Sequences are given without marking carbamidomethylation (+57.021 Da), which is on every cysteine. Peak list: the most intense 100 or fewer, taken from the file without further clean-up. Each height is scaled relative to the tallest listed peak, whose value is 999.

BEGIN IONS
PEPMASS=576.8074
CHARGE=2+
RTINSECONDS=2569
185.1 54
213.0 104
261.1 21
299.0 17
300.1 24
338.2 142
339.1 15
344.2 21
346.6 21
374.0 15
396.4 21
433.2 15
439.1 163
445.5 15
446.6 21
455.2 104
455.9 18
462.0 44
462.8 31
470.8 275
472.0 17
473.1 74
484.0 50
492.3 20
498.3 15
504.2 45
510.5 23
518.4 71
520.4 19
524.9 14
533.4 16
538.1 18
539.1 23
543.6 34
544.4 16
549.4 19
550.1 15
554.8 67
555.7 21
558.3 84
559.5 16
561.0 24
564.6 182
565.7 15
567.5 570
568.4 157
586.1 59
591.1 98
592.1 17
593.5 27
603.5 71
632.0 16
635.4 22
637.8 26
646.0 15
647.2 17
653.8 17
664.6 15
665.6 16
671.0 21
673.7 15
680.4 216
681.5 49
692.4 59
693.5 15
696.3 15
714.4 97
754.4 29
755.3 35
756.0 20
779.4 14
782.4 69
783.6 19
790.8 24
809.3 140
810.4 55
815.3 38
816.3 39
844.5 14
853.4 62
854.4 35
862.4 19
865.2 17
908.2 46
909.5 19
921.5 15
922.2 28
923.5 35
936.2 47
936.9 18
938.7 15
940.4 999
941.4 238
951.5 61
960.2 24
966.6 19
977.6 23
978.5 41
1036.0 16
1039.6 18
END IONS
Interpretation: IVMELQTYR
How sure: confident
Modifications: none
Precursor mass error: -0.5 ppm
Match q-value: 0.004
Source protein: Pyruvate dehydrogenase E1 component subunit alpha, testis-specific form, mitochondrial (Pdha2, P35487)
Residues: 281-289
Organism: Mus musculus
Termini: one end was not made by the enzyme
Stretches of unproven order: I1-V2, L5-Q6
Peaks accounted for:
- a2, 185.1
- b2, 213.0
- y2, 338.2
- b3, 344.2
- y3, 439.1
- b4-H2O, 455.2
- y7^2+, 470.8
- b4, 473.1
- a5, 558.3
- precursor-H2O^2+, 567.5
- y5, 680.4
- y5 M+1, 681.5
- b6, 714.4
- y6, 809.3
- y6 M+1, 810.4
- b7, 815.3
- y7, 940.4
- y7 M+1, 941.4
- b8, 978.5

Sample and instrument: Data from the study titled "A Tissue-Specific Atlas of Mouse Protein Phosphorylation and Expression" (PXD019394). Sample organism: Mus musculus. Experimental condition: run type: fraction series; material: testis; extract: phosphopeptides, SCX-IMAC enrichment; fraction: 7. Cleavage enzyme: trypsin. Note that the data were acquired on LTQ Orbitrap with CID fragmentation. Fragments were measured at unit resolution, so match them within 0.5 m/z.